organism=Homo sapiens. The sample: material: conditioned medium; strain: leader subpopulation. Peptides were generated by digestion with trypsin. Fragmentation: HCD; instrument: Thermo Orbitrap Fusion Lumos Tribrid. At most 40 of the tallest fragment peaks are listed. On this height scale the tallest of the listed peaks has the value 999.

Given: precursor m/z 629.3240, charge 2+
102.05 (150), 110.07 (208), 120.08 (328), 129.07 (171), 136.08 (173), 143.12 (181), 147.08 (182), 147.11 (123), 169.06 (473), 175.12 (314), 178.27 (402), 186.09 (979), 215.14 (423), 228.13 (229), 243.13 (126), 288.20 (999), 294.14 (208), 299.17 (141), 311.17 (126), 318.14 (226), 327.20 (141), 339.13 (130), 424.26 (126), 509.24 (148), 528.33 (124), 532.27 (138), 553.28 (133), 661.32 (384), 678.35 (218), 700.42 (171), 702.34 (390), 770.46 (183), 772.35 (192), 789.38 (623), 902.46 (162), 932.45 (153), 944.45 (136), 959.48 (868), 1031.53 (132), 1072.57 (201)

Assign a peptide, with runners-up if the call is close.
GQLGIQEEDLR
Confidence: almost certain
Also possible: nothing close

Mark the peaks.
175.12 y(1) | 288.20 y(2) | 532.27 y(4) | 661.32 y(5) | 789.38 y(6) | 902.46 y(7) | 959.48 y(8) | 1072.57 y(9) | 186.09 b(2) | 299.17 b(3) | 772.35 y(6)-NH3 | 169.06 b(2)-NH3 | 102.05 imm(E)

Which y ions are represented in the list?
y1, y2, y4, y5, y6, y7, y8 and y9.

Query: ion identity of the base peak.
Peak at m/z 288.20, assigned y(2): the last 2 residues (LR), charge 1+.

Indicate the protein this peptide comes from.
Secretogranin-2 (SCG2, P13521), residues 286 to 296.